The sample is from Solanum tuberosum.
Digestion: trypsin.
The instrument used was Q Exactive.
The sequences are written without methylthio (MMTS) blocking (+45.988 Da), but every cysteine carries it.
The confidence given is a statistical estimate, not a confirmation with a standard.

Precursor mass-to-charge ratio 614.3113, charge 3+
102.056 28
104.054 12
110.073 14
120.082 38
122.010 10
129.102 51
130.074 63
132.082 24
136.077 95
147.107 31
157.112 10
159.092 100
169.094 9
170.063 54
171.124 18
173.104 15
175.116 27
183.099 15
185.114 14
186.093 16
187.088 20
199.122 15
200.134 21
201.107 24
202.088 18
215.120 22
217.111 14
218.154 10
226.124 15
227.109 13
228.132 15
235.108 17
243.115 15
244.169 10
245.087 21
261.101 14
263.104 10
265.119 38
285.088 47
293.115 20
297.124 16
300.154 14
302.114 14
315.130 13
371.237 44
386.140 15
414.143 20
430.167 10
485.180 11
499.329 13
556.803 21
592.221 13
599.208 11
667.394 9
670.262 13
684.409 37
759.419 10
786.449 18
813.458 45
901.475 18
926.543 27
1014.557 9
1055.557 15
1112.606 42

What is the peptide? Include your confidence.
WDEANLGEIEANKPVR
Certainty: almost certain, 99%
Alternative assignments: -

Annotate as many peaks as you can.
159.092: W immonium
175.116: y1
300.154: int. LGE
302.114: b2
315.130: int. EAN
371.237: y3
499.329: y4
556.803: y10(2+)
599.208: b5-17
667.394: y6-17
684.409: y6
813.458: y7
926.543: y8
1055.557: y9
1112.606: y10

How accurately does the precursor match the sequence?
m/z calculated: 614.3111. Resulting error: +0.3 ppm.